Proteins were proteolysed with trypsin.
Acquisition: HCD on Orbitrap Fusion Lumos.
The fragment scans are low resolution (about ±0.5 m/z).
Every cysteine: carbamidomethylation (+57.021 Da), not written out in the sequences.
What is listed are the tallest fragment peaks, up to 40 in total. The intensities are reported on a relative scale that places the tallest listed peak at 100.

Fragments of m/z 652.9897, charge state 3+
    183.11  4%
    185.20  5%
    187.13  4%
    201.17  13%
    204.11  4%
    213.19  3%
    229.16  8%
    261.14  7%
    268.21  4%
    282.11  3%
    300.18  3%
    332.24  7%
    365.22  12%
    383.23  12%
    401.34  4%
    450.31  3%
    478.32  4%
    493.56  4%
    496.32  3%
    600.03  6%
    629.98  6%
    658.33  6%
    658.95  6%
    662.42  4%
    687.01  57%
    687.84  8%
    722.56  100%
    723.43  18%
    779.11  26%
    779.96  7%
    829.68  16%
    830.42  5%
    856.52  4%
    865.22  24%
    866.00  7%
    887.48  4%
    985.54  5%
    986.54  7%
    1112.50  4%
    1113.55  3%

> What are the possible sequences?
{"EVATIAGGGGGGRPDMAQAGGK": "99%"}

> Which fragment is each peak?
187.13 [y2-17] | 201.17 [a2] | 204.11 [y2] | 229.16 [b2] | 261.14 [y3] | 282.11 [b3-18] | 300.18 [b3] | 332.24 [y4] | 383.23 [b4-18] | 496.32 [b5-18] | 629.98 [y14^2+] | 658.33 [y15^2+] | 662.42 [y7] | 687.01 [y16^2+] | 722.56 [y17^2+] | 779.11 [y18^2+] | 829.68 [y19^2+] | 865.22 [y20^2+]